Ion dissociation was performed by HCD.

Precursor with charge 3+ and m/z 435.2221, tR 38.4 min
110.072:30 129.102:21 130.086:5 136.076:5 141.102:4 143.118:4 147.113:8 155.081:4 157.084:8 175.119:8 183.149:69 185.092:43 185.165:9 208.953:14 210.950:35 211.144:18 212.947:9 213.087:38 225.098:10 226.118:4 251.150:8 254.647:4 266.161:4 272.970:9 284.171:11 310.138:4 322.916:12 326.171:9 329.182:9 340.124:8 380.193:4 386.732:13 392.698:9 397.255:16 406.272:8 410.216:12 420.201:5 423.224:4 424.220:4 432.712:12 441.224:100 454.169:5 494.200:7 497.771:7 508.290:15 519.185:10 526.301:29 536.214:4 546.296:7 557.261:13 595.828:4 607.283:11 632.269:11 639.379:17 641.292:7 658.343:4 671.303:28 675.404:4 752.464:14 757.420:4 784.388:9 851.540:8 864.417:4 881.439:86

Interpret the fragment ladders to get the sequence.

The precursor appears at m/z 435.2221 with charge 3+; its neutral mass is 1302.644 Da.

y series, C-terminal end first, starting from the mass of water plus a proton (19.018):
y1 175.119: +156.101 = R
y3 420.201: +245.082 = a gap that could be M + N
y4 557.261: +137.060 = H
y5 671.303: +114.042 = N
y6 784.388: +113.085 = L/I
y7 881.439: +97.051 = P
Step from the final y ion to the whole peptide (MH+): 422.21 = residues not identified by this step

Take a proton (1.007) as the start and read the b series from the N-terminus:
b2 213.087: +212.080 = a gap that could be D + P
b3 310.138: +97.051 = P
b4 423.224: +113.086 = L/I

These singly charged ions give only part of the sequence: [212.080]PLPLNH[245.082]R. Any L could be I.

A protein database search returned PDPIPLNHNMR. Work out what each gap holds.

212.080 Da is PD, whose residues add up to 212.080.
245.082 Da is NM, whose residues add up to 245.083.
Its calculated mass is 1302.650 Da, and the precursor gives 1302.644.

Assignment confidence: 99%
Fragment matches: 110.07 [imm. H] | 175.12 [y1] | 183.15 [internal PI-28] | 185.09 [a2] | 211.14 [internal PI] | 213.09 [b2] | 310.14 [b3] | 326.17 [internal DPI] | 392.70 [y6(2+)] | 420.20 [y3] | 423.22 [b4] | 432.71 [y7-17(2+)] | 441.22 [y7(2+)] | 497.77 [y8(2+)] | 546.30 [y9(2+)] | 557.26 [y4] | 671.30 [y5] | 784.39 [y6] | 864.42 [y7-17] | 881.44 [y7]